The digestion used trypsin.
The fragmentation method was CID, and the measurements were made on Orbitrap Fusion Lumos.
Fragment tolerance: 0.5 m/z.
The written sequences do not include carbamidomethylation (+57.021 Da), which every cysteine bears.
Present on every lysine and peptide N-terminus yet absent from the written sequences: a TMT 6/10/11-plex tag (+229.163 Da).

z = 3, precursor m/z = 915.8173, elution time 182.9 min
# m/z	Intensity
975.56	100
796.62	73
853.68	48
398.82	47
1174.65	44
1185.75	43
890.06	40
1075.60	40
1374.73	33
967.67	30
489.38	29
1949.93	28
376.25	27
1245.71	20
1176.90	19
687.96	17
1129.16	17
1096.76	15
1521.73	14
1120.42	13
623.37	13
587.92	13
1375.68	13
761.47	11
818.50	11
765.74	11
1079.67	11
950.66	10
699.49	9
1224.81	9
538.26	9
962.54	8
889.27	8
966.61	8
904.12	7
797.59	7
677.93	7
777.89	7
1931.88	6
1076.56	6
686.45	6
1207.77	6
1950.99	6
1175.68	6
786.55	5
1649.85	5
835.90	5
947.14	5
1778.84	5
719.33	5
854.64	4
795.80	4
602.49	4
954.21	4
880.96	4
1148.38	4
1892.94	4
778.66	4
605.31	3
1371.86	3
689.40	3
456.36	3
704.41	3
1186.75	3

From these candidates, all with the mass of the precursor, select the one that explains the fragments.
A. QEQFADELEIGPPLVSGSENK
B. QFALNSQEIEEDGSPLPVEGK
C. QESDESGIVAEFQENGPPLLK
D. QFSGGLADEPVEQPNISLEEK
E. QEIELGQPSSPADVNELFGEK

Choice C (QESDESGIVAEFQENGPPLLK). The number of matched b and y ions is 2 for A, 3 for B, 26 for C, 3 for D and 1 for E.

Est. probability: 99%
Assigned peaks: {"b16++": 975.56, "y5": 796.62, "y6": 853.68, "y5++": 398.82, "b9": 1174.65, "b20++": 1185.75, "b14++": 890.06, "b8": 1075.60, "b11": 1374.73, "y7": 967.67, "y2": 489.38, "b16": 1949.93, "y1": 376.25, "b10": 1245.71, "b20-H2O++": 1176.90, "b11++": 687.96, "b19++": 1129.16, "y8": 1096.76, "b12": 1521.73, "b10++": 623.37, "b9++": 587.92, "b11 isotope": 1375.68, "b12++": 761.47, "b5": 818.50, "y8-NH3": 1079.67, "y7-NH3": 950.66, "y4": 699.49, "y9": 1224.81, "b8++": 538.26, "b7": 962.54, "b16-H2O++": 966.61, "y5 isotope": 797.59, "b16-H2O": 1931.88, "b8 isotope": 1076.56, "y10++": 686.45, "y9-NH3": 1207.77, "b16 isotope": 1950.99, "b9 isotope": 1175.68, "y12++": 786.55, "b13": 1649.85, "y13++": 835.90, "b15++": 947.14, "b14": 1778.84, "y6 isotope": 854.64, "y3": 602.49, "b14-H2O++": 880.96, "b15": 1892.94, "y10": 1371.86, "b4": 689.40}